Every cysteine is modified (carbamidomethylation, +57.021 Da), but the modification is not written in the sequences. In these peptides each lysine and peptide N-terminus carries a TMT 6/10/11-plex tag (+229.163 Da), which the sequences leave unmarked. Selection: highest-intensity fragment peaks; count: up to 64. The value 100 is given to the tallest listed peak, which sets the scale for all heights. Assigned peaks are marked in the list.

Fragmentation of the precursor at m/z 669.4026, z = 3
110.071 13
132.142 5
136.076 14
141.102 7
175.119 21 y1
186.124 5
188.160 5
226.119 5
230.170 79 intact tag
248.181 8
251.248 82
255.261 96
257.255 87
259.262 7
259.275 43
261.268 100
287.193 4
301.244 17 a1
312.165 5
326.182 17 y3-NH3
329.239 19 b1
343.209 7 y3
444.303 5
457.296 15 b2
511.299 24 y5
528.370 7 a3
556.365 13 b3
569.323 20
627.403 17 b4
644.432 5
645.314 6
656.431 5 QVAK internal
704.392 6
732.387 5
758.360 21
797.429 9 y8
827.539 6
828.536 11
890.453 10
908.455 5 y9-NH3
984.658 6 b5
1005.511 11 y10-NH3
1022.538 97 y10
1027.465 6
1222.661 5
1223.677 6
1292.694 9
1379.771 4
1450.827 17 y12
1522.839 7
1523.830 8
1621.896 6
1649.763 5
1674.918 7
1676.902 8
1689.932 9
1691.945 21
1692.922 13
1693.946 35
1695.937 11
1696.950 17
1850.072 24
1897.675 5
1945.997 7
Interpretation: VQVAKPQQSAPAPAR 99%
Mods: only the fixed ones
Molecular formula: C83[13C]8H154N24[15N]2O24
Calculated monoisotopic mass: 2005.1838 Da
Precursor mass error: +1.1 ppm
Cleavages seen: 9 of 14
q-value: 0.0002
Source protein: PDZ domain-containing protein (MGAL_10B022842, A0A8B6DX56)
Residues: 495-509
Precursor neutral mass: 2005.186 Da

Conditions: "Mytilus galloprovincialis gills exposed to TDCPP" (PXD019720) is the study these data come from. Origin (species): Mytilus galloprovincialis. Experimental condition: run type: fraction series; material: gills; mixed conditions: control, solvent control (acetone) and TDCPP 10 µg/L at 7 and 28 days; extract: high pH reversed-phase peptide fraction; fraction: fraction 7. enzyme=trypsin. For these measurements the instrument was LTQ Orbitrap Elite.